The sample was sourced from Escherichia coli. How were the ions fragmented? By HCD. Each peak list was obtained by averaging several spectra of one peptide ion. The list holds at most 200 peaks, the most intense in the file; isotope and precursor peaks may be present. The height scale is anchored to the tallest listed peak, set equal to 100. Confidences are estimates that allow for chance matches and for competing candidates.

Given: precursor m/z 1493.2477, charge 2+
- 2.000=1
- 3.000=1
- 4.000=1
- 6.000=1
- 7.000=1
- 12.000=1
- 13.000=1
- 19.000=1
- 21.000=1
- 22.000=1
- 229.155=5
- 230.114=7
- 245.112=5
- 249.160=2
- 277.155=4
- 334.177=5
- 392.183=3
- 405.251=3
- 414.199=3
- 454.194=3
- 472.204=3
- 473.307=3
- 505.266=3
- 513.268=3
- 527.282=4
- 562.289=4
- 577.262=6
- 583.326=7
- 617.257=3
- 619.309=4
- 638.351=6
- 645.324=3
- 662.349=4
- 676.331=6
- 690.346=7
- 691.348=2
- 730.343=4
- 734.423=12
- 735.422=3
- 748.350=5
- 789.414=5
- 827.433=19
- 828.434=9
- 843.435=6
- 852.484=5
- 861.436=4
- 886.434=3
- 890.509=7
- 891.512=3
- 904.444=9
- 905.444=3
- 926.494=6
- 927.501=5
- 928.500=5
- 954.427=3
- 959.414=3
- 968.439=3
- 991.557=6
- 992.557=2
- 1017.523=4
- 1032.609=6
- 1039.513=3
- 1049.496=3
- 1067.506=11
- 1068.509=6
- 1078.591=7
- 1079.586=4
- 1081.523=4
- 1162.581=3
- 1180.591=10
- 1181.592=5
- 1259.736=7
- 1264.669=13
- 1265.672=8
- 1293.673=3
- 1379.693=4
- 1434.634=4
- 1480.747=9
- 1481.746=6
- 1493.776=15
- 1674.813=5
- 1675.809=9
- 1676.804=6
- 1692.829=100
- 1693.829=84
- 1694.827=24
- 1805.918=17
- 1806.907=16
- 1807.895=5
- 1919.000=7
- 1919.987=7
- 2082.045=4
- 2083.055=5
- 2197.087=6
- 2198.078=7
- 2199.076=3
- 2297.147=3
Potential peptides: {"IYGVEGAVDYLIPDTDWSTGVNFNVLK": "99%"}
Chemical formula: C138H205N31O43
Calculated mass: 2984.4808 Da
Intensity explained: 73%
Fragment assignments: {"249.160": "a(2)", "277.155": "b(2)", "334.177": "b(3)", "392.183": "DYL internal", "473.307": "y(4)", "505.266": "DYLI internal", "562.289": "b(5)", "619.309": "b(6)", "662.349": "a(7)", "690.346": "b(7)", "691.348": "b(7) isotope", "734.423": "y(6)", "735.422": "y(6) isotope", "789.414": "b(8)", "886.434": "b(9)-H2O", "890.509": "y(8)", "891.512": "y(8) isotope", "904.444": "b(9)", "905.444": "b(9) isotope", "991.557": "y(9)", "992.557": "y(9) isotope", "1039.513": "a(10)", "1049.496": "b(10)-H2O", "1067.506": "b(10)", "1068.509": "b(10) isotope", "1078.591": "y(10)", "1079.586": "y(10) isotope", "1162.581": "b(11)-H2O", "1180.591": "b(11)", "1181.592": "b(11) isotope", "1264.669": "y(11)", "1265.672": "a(12)", "1293.673": "b(12)", "1379.693": "y(12)", "1480.747": "y(13)", "1481.746": "y(13) isotope", "1674.813": "y(15)-H2O", "1675.809": "y(15)-NH3", "1676.804": "y(15)-NH3 isotope", "1692.829": "y(15)", "1693.829": "y(15) isotope", "1694.827": "y(15) 2nd isotope", "1805.918": "y(16)", "1806.907": "y(16) isotope", "1807.895": "y(16) 2nd isotope", "1919.000": "y(17)", "1919.987": "y(17) isotope", "2082.045": "y(18)", "2083.055": "y(18) isotope", "2197.087": "y(19)", "2198.078": "y(19) isotope", "2199.076": "y(19) 2nd isotope"}